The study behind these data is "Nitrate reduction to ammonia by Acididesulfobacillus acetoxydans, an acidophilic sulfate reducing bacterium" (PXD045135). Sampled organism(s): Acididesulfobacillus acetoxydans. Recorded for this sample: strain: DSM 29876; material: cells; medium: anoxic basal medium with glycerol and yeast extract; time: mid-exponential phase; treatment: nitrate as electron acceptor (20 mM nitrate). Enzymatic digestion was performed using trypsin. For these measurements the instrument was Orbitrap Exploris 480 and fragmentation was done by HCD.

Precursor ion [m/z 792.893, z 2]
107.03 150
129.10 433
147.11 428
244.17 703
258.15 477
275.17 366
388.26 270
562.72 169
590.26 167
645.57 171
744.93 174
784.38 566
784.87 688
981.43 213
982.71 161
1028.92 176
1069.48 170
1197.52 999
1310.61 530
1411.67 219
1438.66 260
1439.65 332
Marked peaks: 147.11 = y1, 275.17 = y2, 1197.52 = b10, 1310.61 = b11, 1438.66 = b12, 129.10 = y1-H2O, 258.15 = y2-NH3, 590.26 = b10-H2O^2, 784.38 = parent-NH3^2, 784.87 = parent-NH3^2 M+1
Sequences that fit:
* MLSRNESYSELQK (90%)
PTMs: none; Formula: C66H109N19O24S; Monoisotopic mass: 1583.7614 Da; Bonds covered: 3 of 12; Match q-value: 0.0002; Organism: Acididesulfobacillus acetoxydans